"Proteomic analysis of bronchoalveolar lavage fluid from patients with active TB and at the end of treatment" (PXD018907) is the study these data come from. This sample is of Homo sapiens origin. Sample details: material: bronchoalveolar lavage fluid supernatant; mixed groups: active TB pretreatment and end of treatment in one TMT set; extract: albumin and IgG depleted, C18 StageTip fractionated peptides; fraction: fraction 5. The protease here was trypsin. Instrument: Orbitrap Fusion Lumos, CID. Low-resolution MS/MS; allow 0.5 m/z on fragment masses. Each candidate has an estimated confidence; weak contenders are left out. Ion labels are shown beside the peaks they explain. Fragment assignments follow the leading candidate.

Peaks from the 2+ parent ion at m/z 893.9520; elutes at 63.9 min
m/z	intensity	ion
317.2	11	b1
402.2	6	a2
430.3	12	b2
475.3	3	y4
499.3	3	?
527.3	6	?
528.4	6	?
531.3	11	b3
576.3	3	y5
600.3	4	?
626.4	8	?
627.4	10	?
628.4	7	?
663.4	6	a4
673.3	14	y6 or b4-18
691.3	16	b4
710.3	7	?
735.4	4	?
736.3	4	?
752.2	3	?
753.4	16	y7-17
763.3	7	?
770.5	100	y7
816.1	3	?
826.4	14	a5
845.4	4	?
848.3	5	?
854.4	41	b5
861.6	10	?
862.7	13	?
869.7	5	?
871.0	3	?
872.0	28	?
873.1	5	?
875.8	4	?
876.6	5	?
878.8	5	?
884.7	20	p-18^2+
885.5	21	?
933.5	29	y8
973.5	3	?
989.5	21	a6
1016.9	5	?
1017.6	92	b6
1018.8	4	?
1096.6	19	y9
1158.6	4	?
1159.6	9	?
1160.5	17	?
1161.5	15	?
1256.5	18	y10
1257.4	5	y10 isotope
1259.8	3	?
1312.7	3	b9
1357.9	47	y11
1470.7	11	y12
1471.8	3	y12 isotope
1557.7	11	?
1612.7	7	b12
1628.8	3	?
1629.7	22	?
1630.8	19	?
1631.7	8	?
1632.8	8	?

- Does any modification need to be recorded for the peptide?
  Reportable modification: yes; a TMT 6/10/11-plex tag on the N-terminus and carbamidomethylation on C4.

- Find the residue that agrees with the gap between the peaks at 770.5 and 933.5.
  Here the gap is 163.0, a match for tyrosine (Y) with its residue mass of 163.1.

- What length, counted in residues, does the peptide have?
  13 residues long.

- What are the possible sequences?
  1. (+229.16)-SITC(+57.02)YYPPTSVNR, probability 99%

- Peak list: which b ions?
  b1, b2, b3, b4, b5, b6, b9 and b12.